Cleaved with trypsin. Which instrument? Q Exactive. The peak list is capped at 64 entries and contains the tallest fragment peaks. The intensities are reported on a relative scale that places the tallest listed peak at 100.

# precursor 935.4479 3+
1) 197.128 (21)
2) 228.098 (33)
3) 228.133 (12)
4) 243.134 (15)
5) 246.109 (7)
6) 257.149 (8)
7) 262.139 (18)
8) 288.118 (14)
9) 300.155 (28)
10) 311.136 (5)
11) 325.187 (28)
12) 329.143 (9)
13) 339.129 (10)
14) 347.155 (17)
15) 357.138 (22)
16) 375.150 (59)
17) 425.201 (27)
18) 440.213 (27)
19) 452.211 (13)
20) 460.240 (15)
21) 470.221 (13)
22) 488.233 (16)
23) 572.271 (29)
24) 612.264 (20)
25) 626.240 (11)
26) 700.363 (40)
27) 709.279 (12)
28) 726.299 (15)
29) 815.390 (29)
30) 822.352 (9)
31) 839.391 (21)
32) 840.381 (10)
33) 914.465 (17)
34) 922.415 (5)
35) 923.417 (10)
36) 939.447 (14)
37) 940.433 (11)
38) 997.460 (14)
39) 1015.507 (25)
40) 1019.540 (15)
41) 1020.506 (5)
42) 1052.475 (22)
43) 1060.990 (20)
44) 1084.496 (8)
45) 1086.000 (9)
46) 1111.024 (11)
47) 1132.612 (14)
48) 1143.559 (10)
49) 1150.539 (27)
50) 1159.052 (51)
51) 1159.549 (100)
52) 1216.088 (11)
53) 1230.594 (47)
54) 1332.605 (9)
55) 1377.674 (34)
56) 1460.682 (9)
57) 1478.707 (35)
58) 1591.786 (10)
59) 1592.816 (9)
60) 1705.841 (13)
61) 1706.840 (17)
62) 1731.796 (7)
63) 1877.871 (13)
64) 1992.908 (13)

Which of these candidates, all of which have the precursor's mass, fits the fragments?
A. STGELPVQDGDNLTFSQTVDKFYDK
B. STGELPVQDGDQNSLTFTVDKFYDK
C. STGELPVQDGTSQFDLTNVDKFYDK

A, i.e. STGELPVQDGDNLTFSQTVDKFYDK.

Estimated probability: 0.99
What each peak is:
* 197.128 = internal-PV
* 228.098 = b3-H2O
* 228.133 = internal-VQ
* 243.134 = internal-EL
* 246.109 = b3
* 262.139 = y2
* 288.118 = internal-TGE
* 300.155 = internal-GEL
* 311.136 = internal-FY
* 325.187 = internal-PVQ
* 347.155 = a4
* 357.138 = b4-H2O
* 375.150 = b4
* 425.201 = y3
* 440.213 = internal-PVQD
* 460.240 = a5
* 470.221 = b5-H2O
* 488.233 = b5
* 572.271 = y4
* 612.264 = internal-PVQDGD
* 700.363 = y5
* 815.390 = y6
* 914.465 = y7
* 939.447 = y16^2
* 1015.507 = y8
* 1052.475 = y18-NH3^2
* 1060.990 = y18^2
* 1143.559 = y9
* 1150.539 = y20-NH3^2
* 1159.052 = y20^2
* 1159.549 = y20^2 isotope
* 1230.594 = y10
* 1377.674 = y11
* 1478.707 = y12
* 1591.786 = y13
* 1705.841 = y14
* 1706.840 = y14 isotope
* 1877.871 = y16
* 1992.908 = y17